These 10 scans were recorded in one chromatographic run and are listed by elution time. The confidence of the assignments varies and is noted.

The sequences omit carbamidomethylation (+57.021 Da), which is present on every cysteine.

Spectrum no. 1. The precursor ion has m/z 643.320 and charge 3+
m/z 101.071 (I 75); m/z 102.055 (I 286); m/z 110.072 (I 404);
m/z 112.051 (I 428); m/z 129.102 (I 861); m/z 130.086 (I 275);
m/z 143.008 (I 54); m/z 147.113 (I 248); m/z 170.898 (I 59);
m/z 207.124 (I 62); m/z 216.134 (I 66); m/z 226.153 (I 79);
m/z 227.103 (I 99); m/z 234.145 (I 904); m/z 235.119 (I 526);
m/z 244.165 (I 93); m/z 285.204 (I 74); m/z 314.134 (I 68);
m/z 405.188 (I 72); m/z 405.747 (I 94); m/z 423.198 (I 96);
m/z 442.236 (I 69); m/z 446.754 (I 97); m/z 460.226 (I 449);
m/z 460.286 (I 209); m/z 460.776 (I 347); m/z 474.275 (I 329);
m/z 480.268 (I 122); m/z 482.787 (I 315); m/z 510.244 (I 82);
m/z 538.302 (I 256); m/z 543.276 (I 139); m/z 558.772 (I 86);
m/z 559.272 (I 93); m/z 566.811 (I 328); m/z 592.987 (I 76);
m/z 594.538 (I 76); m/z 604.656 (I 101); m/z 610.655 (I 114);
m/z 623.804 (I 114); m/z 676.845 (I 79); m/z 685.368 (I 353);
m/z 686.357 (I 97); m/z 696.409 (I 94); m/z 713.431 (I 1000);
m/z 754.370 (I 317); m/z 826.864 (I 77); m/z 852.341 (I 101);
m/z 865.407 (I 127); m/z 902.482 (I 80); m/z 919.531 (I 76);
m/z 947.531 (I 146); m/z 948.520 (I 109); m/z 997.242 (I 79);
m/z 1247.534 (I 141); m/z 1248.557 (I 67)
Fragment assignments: imm(Q) at 101.071, imm(E) at 102.055, imm(H) at 110.072, y1-H2O at 129.102, y1-NH3 at 130.086, y1 at 147.113, int(PH-CO) at 207.124, y2-H2O at 216.134, int(EP) at 227.103, y2 at 234.145, int(PH) at 235.119, b2 at 285.204, int(PES) at 314.134, b7++ at 405.747, y4-H2O at 442.236, b8++ at 474.275, y10-H3PO4++ at 510.244, b9++ at 538.302, y5-H3PO4 at 543.276, y11-H3PO4++ at 558.772, y11-H3PO4++ M+1 at 559.272, b10++ at 566.811, b13-H3PO4++ at 685.368, b6-NH3 at 696.409, b6 at 713.431, y8-H3PO4 at 754.370, y8 at 852.341, b8 at 947.531
Candidate sequences:
#1 KRVSLEPHQGPGT[+79.9663]PESK via the M+1 peak, probability 98%
Intensity explained: 66% | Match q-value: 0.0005

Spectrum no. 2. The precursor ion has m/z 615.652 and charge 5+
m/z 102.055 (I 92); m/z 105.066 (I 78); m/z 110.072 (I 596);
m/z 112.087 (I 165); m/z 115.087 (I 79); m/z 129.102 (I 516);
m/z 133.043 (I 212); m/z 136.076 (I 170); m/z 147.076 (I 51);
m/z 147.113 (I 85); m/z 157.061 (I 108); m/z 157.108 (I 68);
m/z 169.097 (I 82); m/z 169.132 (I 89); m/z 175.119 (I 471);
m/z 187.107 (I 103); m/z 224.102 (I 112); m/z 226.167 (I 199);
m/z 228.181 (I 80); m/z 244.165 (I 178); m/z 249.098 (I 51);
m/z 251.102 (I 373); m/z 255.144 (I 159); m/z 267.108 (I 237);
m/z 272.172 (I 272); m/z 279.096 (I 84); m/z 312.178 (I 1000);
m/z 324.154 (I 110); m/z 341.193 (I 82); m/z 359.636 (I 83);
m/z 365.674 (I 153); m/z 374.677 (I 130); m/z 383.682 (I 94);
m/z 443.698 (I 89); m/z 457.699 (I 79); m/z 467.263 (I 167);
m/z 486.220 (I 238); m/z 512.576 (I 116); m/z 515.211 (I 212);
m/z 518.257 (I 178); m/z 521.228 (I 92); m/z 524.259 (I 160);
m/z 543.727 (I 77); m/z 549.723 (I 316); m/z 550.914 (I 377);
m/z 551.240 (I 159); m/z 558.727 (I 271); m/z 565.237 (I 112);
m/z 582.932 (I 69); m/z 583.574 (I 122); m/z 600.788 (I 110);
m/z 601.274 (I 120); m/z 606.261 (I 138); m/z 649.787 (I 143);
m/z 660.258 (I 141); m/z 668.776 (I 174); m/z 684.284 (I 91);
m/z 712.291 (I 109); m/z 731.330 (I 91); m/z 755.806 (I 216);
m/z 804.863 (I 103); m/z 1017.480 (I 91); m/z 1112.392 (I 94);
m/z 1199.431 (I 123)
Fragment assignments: imm(E) at 102.055, imm(H) at 110.072, imm(R-NH3) at 112.087, imm(C(cam)) at 133.043, imm(Y) at 136.076, y1-H2O at 157.108, y1 at 175.119, b2-H2O at 249.098, int(SY) at 251.102, b2 at 267.108, int(YD) at 279.096, y2 at 312.178, b6++ at 359.636, b8++ at 457.699, y8++ at 486.220, b9++ at 515.211, y9++ at 543.727, b10-H2O++ at 549.723, b10++ at 558.727, b11-H2O++ at 606.261, b12-H2O++ at 649.787, y11-NH3++ at 660.258, y11++ at 668.776, y12++ at 712.291, y13++ at 755.806
Candidate sequences:
#1 HEAGRS[+79.9663]PVDSLSSCSSSYDGSDREDHR via the M+1 peak, probability 90%
Intensity explained: 52% | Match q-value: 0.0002

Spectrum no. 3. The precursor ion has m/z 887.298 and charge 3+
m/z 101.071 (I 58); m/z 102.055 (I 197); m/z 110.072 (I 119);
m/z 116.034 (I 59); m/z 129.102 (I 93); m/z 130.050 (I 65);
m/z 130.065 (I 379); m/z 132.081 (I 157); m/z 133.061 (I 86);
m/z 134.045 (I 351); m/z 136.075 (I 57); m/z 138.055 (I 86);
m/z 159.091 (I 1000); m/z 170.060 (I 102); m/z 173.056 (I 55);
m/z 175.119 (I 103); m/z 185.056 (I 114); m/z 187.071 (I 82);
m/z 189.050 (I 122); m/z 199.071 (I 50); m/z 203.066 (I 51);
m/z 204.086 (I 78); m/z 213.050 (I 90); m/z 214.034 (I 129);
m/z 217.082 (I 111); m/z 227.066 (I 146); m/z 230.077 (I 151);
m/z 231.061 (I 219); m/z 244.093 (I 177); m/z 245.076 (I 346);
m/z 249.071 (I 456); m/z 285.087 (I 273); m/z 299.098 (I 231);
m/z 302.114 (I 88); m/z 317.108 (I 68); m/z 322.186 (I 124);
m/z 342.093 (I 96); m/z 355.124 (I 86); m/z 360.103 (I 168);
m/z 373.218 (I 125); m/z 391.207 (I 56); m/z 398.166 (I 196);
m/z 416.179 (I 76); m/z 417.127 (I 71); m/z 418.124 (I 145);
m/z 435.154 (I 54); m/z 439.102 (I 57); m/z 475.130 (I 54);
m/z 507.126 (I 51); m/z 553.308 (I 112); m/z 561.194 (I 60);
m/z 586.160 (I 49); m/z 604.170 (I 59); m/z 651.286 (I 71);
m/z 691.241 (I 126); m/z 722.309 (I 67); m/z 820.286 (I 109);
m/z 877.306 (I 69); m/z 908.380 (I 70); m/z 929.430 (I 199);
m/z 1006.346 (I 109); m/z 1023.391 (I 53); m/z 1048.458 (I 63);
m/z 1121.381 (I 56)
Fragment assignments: imm(Q) at 101.071, imm(E) at 102.055, imm(H) at 110.072, y1-H2O at 116.034, y1 at 134.045, imm(W) at 159.091, y2-H2O at 231.061, int(AGD) at 244.093, y2 at 249.071, b3 at 322.186, int(DED-H2O) at 342.093, int(DED) at 360.103, b4-H3PO4 at 391.207, int(GDED) at 417.127, y3 at 435.154, int(DEDD) at 475.130, int(HS[+79.9663]SD) at 507.126, b10++ at 561.194, b6 at 691.241, b7-H3PO4 at 722.309, b7 at 820.286, b8 at 877.306, b9-H3PO4 at 908.380, b9 at 1006.346, b10-H3PO4 at 1023.391, b10 at 1121.381
Candidate sequences:
#1 AIHS[+79.9663]SDEGEDQAGDEDEDDEWDD via the M+1 peak, probability 70%
#2 AIHSS[+79.9663]DEGEDQAGDEDEDDEWDD via the M+1 peak, probability 20%

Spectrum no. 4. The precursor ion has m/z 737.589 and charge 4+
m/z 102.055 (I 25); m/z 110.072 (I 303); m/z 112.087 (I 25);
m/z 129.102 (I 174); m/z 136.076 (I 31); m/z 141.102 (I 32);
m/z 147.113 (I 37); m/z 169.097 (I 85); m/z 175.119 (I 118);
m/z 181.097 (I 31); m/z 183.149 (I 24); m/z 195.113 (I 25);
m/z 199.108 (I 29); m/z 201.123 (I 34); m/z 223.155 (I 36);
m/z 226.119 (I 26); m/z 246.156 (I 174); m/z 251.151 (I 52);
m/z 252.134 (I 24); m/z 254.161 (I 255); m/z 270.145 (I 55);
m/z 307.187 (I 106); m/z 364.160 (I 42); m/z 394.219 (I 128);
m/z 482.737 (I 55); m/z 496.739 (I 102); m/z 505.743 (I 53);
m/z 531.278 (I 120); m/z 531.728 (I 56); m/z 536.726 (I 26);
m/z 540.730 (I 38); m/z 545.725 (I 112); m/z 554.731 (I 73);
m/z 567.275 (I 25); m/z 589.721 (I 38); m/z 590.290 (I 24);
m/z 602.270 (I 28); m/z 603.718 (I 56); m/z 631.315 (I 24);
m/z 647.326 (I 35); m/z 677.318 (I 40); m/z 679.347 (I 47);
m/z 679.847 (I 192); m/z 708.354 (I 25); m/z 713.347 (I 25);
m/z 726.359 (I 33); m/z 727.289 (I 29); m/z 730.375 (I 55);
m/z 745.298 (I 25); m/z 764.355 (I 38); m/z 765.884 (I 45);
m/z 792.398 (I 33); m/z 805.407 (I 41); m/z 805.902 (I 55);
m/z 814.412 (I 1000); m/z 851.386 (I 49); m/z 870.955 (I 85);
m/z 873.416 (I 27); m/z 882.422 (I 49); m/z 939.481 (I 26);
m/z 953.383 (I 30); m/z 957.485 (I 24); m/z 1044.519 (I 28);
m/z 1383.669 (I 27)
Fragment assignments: imm(E) at 102.055, imm(H) at 110.072, imm(R-NH3) at 112.087, int(PA-CO) at 141.102, int(PA) at 169.097, y1 at 175.119, int(TP-H2O) at 181.097, int(TP) at 199.108, int(HL-CO) at 223.155, y2 at 246.156, int(HL) at 251.151, int(PAT-H2O) at 252.134, b2 at 254.161, int(PAT) at 270.145, b3-H2O at 307.187, int(PEH) at 364.160, b4-H3PO4 at 394.219, y9++ at 531.278, b10-H3PO4++ at 554.731, int(PATPAE) at 567.275, b10++ at 603.718, y11++ at 631.315, y12++ at 679.847, y13++ at 730.375, b7-H3PO4 at 745.298, y14++ at 765.884, y15-H2O++ at 805.407, y15-NH3++ at 805.902, y15++ at 814.412, y16++ at 870.955, y17++ at 939.481, y8-NH3 at 957.485, y9-NH3 at 1044.519
Candidate sequences:
#1 RPAS[+79.9663]PSS[+79.9663]PEHLPATPAESPAQRFEAR via the M+1 peak, probability 75%
#2 RPAS[+79.9663]PS[+79.9663]SPEHLPATPAESPAQRFEAR via the M+1 peak, probability 15%

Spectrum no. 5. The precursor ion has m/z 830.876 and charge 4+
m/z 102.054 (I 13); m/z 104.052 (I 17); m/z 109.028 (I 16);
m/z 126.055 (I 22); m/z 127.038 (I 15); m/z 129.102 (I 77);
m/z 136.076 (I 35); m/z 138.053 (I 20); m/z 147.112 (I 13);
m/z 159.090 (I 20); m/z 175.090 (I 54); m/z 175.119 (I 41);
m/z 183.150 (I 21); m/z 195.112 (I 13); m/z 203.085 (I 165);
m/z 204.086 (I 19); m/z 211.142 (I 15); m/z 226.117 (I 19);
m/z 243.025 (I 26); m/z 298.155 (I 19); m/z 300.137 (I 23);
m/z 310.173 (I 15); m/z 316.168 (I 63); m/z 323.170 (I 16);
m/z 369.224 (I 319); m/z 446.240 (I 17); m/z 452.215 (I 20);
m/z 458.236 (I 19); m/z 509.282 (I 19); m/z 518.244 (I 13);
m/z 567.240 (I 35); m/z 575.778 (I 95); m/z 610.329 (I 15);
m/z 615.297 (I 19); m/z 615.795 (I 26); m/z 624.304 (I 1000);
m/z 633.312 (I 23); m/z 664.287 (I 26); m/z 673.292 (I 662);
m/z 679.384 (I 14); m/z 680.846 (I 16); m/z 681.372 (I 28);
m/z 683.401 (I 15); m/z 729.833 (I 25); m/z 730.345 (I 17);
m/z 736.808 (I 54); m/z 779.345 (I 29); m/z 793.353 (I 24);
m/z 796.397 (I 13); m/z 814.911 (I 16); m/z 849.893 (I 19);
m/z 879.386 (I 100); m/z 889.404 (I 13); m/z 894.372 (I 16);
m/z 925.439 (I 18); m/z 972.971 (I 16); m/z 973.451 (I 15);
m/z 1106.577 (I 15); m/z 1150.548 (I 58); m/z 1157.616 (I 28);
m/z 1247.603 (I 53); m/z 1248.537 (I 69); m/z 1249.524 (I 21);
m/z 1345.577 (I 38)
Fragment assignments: imm(E) at 102.054, imm(M) at 104.052, y1-H2O at 129.102, imm(Y) at 136.076, y1 at 147.112, y4 at 446.240, y7-H3PO4 at 730.345, b13++ at 736.808, b14++ at 793.353, b15++ at 849.893, b8 at 889.404, y9-H3PO4 at 973.451
Candidate sequences:
#1 SSTHPQHNPNENEILVADTYDQSQS[+79.9663]PMAK via the M+2 peak, probability 70%
#2 SSTHPQHNPNENEILVADTYDQS[+79.9663]QSPMAK via the M+2 peak, probability 15%
#3 anything else, probability 15%

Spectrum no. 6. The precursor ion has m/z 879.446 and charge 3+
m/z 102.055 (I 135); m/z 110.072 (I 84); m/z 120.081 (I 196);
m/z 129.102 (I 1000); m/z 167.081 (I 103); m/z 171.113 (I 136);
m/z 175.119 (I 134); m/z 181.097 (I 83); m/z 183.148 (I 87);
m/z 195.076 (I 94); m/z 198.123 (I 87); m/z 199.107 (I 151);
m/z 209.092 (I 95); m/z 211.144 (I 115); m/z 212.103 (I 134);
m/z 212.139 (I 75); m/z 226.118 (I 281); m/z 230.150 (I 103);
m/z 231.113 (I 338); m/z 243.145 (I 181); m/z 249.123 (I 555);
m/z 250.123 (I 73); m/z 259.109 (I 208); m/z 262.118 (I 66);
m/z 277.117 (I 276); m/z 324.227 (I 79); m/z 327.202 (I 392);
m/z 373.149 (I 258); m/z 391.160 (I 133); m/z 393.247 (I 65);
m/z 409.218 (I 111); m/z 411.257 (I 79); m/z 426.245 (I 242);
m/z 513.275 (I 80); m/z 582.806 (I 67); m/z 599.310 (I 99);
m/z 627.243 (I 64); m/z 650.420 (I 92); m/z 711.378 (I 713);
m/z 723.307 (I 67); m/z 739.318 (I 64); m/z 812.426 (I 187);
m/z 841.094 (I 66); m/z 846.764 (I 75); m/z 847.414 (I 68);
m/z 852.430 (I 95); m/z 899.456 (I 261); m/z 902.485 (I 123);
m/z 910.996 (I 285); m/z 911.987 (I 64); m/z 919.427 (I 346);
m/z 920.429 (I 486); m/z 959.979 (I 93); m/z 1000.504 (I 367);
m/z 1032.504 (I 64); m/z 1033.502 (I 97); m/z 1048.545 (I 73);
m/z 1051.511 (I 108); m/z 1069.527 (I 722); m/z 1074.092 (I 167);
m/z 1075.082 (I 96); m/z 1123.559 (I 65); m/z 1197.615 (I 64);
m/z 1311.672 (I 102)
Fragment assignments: a1 at 102.055, imm(F) at 120.081, int(PT-CO) at 171.113, y1 at 175.119, int(PT-H2O) at 181.097, int(PL-CO) at 183.148, int(PT) at 199.107, int(PL) at 211.144, int(NP) at 212.103, int(TK-H2O) at 212.139, int(TK) at 230.150, int(NK) at 243.145, a2 at 249.123, b2-H2O at 259.109, int(FN) at 262.118, b2 at 277.117, int(PLL) at 324.227, int(PTK) at 327.202, b3-H2O at 373.149, b3 at 391.160, y4-NH3 at 409.218, int(PLLS) at 411.257, y4 at 426.245, y5 at 513.275, y12-H3PO4++ at 599.310, int(PTKPLL) at 650.420, y7 at 711.378, y8 at 812.426, y9 at 899.456, y18-H3PO4++ at 910.996, y18++ at 959.979, y10 at 1000.504, y11-H3PO4 at 1069.527, y21-H3PO4++ at 1074.092, y12-H3PO4 at 1197.615, y13-H3PO4 at 1311.672
Candidate sequences:
#1 EFNPTKPLLSVNKS[+79.9663]TSTPTSPGPR via the M+1 peak, probability 95%
Intensity explained: 62% | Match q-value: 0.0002

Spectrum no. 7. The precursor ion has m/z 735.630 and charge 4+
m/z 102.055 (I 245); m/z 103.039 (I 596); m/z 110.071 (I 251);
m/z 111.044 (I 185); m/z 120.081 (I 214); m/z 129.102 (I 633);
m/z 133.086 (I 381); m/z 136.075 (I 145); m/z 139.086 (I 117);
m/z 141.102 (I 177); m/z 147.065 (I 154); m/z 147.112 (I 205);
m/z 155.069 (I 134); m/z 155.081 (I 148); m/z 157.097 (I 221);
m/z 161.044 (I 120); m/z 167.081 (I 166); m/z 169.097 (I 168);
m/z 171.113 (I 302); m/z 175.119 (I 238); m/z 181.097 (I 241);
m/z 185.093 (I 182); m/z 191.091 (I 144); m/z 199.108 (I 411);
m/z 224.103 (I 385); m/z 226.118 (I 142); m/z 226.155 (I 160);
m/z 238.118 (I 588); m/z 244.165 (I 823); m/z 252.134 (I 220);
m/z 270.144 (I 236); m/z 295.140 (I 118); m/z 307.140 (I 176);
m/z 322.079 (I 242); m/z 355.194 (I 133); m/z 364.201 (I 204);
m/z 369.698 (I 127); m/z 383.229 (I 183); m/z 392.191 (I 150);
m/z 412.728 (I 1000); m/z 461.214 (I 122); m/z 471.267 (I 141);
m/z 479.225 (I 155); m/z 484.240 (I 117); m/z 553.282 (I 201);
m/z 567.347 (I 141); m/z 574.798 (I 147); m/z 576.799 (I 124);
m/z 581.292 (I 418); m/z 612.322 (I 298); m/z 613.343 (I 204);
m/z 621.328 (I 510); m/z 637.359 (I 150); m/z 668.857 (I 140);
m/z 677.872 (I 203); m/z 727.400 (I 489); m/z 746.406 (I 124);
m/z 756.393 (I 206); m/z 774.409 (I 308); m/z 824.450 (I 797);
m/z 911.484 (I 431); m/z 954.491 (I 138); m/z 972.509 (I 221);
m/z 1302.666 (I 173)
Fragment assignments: imm(E) at 102.055, y1-H2O at 129.102, int(AP-CO) at 141.102, y1 at 147.112, int(PG) at 155.081, int(SP-CO) at 157.097, int(SP-H2O) at 167.081, int(AP) at 169.097, int(TP-CO) at 171.113, int(TP-H2O) at 181.097, int(SP) at 185.093, int(TP) at 199.108, int(APG) at 226.118, y2-H2O at 226.155, y2 at 244.165, int(PPG) at 252.134, int(PTA) at 270.144, int(PGS[+79.9663]) at 322.079, y3-H2O at 355.194, y7++ at 364.201, int(PTAI) at 383.229, y8++ at 412.728, b4 at 471.267, int(PGSLE) at 484.240, int(PTAILA) at 567.347, y12-H3PO4++ at 574.798, b11-H2O++ at 576.799, int(PPGSLE) at 581.292, b12-H2O++ at 612.322, b12++ at 621.328, b13++ at 677.872, y7 at 727.400, b7-H2O at 756.393, b7 at 774.409, y8 at 824.450, y9 at 911.484, b9-H2O at 954.491, b9 at 972.509, y14-H3PO4 at 1302.666
Candidate sequences:
#1 RKADTTTPTPTAILAPGS[+79.9663]PASPPGSLEPK via the M+1 peak, probability 85%
#2 anything else, probability 15%
Intensity explained: 68% | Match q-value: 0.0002

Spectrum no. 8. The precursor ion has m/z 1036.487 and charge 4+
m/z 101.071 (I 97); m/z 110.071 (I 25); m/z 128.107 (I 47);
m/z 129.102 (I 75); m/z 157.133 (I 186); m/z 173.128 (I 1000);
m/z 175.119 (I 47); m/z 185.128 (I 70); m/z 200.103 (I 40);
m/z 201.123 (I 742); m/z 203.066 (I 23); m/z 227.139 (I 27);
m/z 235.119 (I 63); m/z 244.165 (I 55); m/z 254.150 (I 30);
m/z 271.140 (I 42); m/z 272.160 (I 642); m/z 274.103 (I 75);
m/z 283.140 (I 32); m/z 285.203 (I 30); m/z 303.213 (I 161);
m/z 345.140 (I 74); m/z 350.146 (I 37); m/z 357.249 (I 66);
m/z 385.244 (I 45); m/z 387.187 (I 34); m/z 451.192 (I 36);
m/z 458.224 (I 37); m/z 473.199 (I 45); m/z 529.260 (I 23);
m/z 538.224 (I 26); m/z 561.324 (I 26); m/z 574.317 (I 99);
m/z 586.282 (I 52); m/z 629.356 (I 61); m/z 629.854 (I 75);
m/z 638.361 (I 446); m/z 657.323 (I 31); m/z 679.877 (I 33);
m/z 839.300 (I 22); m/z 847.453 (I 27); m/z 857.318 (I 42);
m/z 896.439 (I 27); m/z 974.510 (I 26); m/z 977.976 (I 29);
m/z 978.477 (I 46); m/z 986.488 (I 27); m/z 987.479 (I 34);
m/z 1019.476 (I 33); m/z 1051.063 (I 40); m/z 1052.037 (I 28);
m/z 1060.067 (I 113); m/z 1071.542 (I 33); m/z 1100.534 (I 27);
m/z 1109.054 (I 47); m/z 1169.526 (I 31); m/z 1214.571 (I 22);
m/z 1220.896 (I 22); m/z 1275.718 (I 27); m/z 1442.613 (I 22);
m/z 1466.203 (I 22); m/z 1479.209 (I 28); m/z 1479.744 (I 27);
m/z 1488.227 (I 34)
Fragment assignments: imm(Q) at 101.071, imm(H) at 110.071, y1-H2O at 129.102, int(AI-CO) at 157.133, a2 at 173.128, int(AI) at 185.128, int(AQ) at 200.103, b2 at 201.123, int(SD) at 203.066, int(PH) at 235.119, a3 at 244.165, b3-H2O at 254.150, int(AAQ) at 271.140, b3 at 272.160, int(SDA) at 274.103, y2-H2O at 285.203, y2 at 303.213, int(SDAA) at 345.140, int(PHD) at 350.146, a4 at 357.249, b4 at 385.244, int(AISD) at 387.187, y9++ at 561.324, y11-H2O++ at 629.356, y11-H2O++ M+1 at 629.854, y11++ at 638.361, y12-H3PO4++ at 679.877, y15-H3PO4++ at 847.453, y15++ at 896.439, b20-H3PO4++ at 1019.476, y20-H3PO4++ at 1060.067, y20-NH3++ at 1100.534, y20++ at 1109.054, y11 at 1275.718
Candidate sequences:
#1 TVAISDAAQLPHDYCTT[+79.9663]PGGTLFSTT[+79.9663]PGGTRIIYDRK via the M+2 peak, probability 35%
#2 TVAIS[+79.9663]DAAQLPHDYCTTPGGTLFSTT[+79.9663]PGGTRIIYDRK via the M+2 peak, probability 30%
#3 TVAISDAAQLPHDY[+79.9663]CTTPGGTLFSTT[+79.9663]PGGTRIIYDRK via the M+2 peak, probability 10%
#4 TVAISDAAQLPHDYCT[+79.9663]TPGGTLFSTT[+79.9663]PGGTRIIYDRK via the M+2 peak, probability 5%
#5 anything else, probability 20%

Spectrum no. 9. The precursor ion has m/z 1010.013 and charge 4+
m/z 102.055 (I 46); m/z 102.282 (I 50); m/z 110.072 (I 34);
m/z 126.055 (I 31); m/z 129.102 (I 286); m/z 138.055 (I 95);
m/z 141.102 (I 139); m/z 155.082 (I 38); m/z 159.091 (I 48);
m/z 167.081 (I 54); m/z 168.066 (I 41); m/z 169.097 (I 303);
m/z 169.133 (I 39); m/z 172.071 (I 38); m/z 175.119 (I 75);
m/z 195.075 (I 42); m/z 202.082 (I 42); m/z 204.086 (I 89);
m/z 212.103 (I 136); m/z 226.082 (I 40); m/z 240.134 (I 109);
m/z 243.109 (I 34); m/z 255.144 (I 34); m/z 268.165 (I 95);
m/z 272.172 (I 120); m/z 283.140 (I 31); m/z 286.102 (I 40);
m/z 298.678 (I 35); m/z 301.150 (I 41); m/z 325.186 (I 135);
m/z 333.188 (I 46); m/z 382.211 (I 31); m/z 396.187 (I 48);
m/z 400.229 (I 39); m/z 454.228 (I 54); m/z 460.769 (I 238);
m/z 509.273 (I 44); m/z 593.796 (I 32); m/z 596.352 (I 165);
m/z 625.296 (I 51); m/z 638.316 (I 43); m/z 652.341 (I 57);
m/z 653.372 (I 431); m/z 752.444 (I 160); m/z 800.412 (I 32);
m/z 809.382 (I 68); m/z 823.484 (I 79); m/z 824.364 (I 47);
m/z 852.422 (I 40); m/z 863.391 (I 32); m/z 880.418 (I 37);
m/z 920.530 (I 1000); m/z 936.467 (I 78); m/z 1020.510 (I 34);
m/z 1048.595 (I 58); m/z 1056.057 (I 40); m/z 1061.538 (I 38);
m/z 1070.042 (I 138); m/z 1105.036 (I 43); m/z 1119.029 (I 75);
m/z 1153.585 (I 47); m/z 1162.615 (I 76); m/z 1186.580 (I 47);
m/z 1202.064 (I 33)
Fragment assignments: imm(E) at 102.055, int(AP-CO) at 141.102, int(PG) at 155.082, imm(W) at 159.091, int(AP) at 169.097, int(NG) at 172.071, y1 at 175.119, int(PN) at 212.103, int(APA) at 240.134, int(NGA) at 243.109, y2-NH3 at 255.144, int(PGL) at 268.165, y2 at 272.172, b3-H2O at 286.102, y5++ at 298.678, int(PNL) at 325.186, int(GPVQ) at 382.211, int(PSPN) at 396.187, y3 at 400.229, int(PNLE) at 454.228, y9++ at 460.769, int(PSPNL) at 509.273, y5 at 596.352, int(PNLENG) at 625.296, int(PSPNLE) at 638.316, y6 at 653.372, y7 at 752.444, b8 at 800.412, y8 at 823.484, b16++ at 852.422, y9 at 920.530, b18-H3PO4++ at 936.467, y11 at 1048.595, b21-H3PO4++ at 1070.042, b21++ at 1119.029, y12 at 1162.615, b23-H2O++ at 1202.064
Candidate sequences:
#1 SSEKPTGLWSTASSQRVS[+79.9663]PGLPSPNLENGAPAVGPVQPR via the M+1 peak, probability 60%
#2 SSEKPTGLWSTASSQRVS[+79.9663]PGLPSPNLEN[+0.9840]GAPAVGPVQPR, probability 5%
#3 SSEKPTGLWS[+79.9663]TASSQRVSPGLPSPNLENGAPAVGPVQPR via the M+1 peak, probability 5%
#4 SSEKPTGLWSTASSQRVS[+79.9663]PGLPSPN[+0.9840]LENGAPAVGPVQPR, probability 5%
#5 anything else, probability 25%

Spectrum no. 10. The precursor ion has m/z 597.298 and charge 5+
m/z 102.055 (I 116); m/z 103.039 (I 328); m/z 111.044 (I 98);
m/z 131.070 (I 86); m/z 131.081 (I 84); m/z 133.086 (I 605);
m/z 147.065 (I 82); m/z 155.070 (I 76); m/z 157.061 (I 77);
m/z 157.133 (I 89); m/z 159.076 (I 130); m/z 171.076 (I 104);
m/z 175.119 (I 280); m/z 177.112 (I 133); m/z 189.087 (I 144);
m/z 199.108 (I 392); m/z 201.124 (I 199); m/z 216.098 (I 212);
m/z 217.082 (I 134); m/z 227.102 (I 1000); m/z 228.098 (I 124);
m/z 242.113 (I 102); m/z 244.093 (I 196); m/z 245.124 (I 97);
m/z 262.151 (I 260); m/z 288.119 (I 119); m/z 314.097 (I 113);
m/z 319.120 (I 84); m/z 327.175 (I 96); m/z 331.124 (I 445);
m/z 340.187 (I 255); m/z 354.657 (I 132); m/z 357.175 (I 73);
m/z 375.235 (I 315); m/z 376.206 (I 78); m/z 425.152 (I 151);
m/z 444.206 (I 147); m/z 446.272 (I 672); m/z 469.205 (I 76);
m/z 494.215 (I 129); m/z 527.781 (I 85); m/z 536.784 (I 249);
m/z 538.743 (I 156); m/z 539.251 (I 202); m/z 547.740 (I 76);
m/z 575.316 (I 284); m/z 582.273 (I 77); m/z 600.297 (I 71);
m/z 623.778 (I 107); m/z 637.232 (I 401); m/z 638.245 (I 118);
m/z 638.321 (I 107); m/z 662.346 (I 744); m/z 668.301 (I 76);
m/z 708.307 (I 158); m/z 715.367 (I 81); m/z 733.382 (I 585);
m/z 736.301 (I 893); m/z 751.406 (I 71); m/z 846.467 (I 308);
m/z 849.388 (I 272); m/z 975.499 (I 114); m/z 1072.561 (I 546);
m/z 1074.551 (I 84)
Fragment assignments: imm(E) at 102.055, int(SA-CO) at 131.081, int(SA) at 159.076, int(ST-H2O) at 171.076, y1 at 175.119, int(ST) at 189.087, int(PE-CO) at 199.108, int(IS) at 201.124, int(SQ) at 216.098, int(SE) at 217.082, int(PE) at 227.102, int(QD) at 244.093, y2-NH3 at 245.124, y2 at 262.151, int(ASE) at 288.119, b5++ at 319.120, b3-H3PO4 at 327.175, int(SQD) at 331.124, int(IPE) at 340.187, int(QDI) at 357.175, y3 at 375.235, b7-H3PO4++ at 376.206, b3 at 425.152, int(LSQD) at 444.206, y4 at 446.272, y10-H2O++ at 527.781, y10++ at 536.784, b10-H2O++ at 538.743, b5-H3PO4 at 539.251, y5 at 575.316, b5 at 637.232, b6-H3PO4 at 638.321, y6 at 662.346, b13-H2O++ at 668.301, a6 at 708.307, y7-H2O at 715.367, y7 at 733.382, b6 at 736.301, b7-H3PO4 at 751.406, y8 at 846.467, b7 at 849.388, y10 at 1072.561
Candidate sequences:
#1 TRS[+79.9663]PDVISSASTALSQDIPEIASEALSR via the M+1 peak, probability 95%
Intensity explained: 79% | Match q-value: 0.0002

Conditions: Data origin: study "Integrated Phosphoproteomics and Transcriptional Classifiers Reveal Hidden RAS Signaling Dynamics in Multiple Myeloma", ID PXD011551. Sample origin: Homo sapiens. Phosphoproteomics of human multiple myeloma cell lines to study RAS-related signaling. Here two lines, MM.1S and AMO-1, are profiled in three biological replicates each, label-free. The sample: health: multiple myeloma; strain: AMO-1; extract: phosphopeptide enrichment (Fe3+-IMAC). Cleavage enzyme: trypsin. Mass spectrometer: Q Exactive Plus. Fragmentation method: HCD.